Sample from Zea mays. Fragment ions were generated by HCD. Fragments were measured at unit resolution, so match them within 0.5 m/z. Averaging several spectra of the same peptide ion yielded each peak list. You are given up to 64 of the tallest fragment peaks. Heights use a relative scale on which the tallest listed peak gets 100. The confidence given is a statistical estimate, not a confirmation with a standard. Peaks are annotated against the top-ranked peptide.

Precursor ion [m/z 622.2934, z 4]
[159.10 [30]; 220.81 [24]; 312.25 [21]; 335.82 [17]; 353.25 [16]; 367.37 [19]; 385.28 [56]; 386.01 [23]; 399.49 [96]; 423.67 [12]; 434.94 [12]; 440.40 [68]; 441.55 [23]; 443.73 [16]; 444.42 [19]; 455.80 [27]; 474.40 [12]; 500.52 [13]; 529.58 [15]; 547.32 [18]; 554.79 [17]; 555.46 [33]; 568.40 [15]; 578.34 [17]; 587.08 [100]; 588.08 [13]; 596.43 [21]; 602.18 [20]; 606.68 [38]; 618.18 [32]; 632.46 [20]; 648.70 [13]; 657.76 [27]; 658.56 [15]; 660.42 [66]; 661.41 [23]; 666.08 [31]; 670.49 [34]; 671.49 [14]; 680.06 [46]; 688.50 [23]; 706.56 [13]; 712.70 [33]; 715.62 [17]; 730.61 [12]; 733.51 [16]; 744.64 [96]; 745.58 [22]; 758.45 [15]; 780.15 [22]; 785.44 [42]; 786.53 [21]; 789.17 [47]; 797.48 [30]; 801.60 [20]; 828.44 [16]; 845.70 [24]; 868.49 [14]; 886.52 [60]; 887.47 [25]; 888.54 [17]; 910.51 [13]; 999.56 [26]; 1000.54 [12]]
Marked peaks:
  587.08 b9++
  399.49 b6++
  744.64 b11++
  440.40 y3
  660.42 b5
  886.52 y7
  789.17 y12++
  680.06 b10++
  785.44 y6
  606.68 b14+++
  670.49 y5
  555.46 y4
  618.18 parent-H2O++++
  797.48 b6
  159.10 immonium W
  455.80 b7++
  999.56 y8
  887.47 y7 iso1
  220.81 y3++
  845.70 y13++
  441.55 y3 iso1
  661.41 b5 iso1
  786.53 y6 iso1
  632.46 a5
  547.32 b4
  335.82 y5++
  715.62 y11++
  529.58 b8++
  868.49 y7-H2O
  671.49 y5 iso1
  500.52 y8++
  910.51 b7
  1000.54 y8 iso1
Hits:
1. M(+15.99)RENLHIFDWELTDDDHRK - 99%
Elemental formula: C107H160N32O35S
Calculated mass: 2485.1445 Da
Residues the ladder does not order: M1-N4, H17-K19